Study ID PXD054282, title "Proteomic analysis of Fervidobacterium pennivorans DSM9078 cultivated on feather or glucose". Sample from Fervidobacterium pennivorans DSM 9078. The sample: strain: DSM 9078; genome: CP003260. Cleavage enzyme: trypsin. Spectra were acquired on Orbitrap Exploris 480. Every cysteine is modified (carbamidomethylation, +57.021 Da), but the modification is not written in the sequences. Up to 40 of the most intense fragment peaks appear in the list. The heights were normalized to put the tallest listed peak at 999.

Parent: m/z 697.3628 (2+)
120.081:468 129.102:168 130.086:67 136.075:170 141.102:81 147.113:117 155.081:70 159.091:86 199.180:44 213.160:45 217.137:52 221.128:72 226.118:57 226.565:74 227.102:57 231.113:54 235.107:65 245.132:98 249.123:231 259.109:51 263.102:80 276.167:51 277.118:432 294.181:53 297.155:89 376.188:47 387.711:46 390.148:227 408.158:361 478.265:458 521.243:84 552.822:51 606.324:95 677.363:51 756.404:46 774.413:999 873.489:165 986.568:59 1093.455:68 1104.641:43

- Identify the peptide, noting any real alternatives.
  EFMLVPAGAPSFK
How sure: 0.99

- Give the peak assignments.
  774.413 (y8); 120.081 (Imm-F); 478.265 (y4); 277.118 (b2); 408.158 (b3); 249.123 (a2); 390.148 (b3-H2O); 129.102 (y1-H2O); 873.489 (y9); 147.113 (y1); 245.132 (int. ML); 606.324 (y6); 297.155 (int. PAGA); 521.243 (b4); 130.086 (y1-NH3); 235.107 (int. SF); 986.568 (y10); 226.118 (int. PAG); 294.181 (y2); 217.137 (int. ML-CO); 677.363 (y7); 259.109 (b2-H2O); 387.711 (y8²⁺); 756.404 (y8-H2O); 213.160 (int. LV)